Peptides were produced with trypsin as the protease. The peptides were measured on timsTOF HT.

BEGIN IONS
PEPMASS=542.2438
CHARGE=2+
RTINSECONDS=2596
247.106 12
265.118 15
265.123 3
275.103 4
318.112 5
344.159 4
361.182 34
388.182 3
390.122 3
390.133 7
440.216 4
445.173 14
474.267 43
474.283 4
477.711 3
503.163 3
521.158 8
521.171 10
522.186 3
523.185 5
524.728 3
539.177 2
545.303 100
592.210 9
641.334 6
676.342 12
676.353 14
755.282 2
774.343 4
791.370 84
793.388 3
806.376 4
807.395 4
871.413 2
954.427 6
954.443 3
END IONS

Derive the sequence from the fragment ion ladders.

Taking the precursor at m/z 542.2438 with its charge of 2+, we get a neutral mass of 1082.473 Da.

y ladder from the C-terminus, baseline water + proton = 19.018:
y 361.182: +342.164 = tentatively R + W, order unknown
y 474.267: +113.085 = L/I
y 545.303: +71.036 = A
y 676.342: +131.039 = M
y 791.370: +115.028 = a mass that would fit D
y 954.427: +163.057 = Y
Taking the last y ion from MH+ leaves 129.05 = E

That gives EY<115.028>MAL<342.164>; these steps do not settle the rest. L stands for leucine or isoleucine, which have the same mass.

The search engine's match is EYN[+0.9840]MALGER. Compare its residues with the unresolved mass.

115.028: N[+0.9840], 115.027 by calculation
342.164: GER, 342.165 by calculation
The peptide's calculated mass is 1082.470 Da.

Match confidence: 0.99
Peak identities: y3 = 361.182, y4 = 474.267, y5 = 545.303, y6 = 676.342, y7 = 791.370, y8 = 954.427, b4 = 539.177, y3-NH3 = 344.159, y7-NH3 = 774.343, b2-H2O = 275.103, b3-H2O = 390.133, b4-H2O = 521.171, b5-H2O = 592.210, a2 = 265.118, int. N[+0.9840]MA = 318.112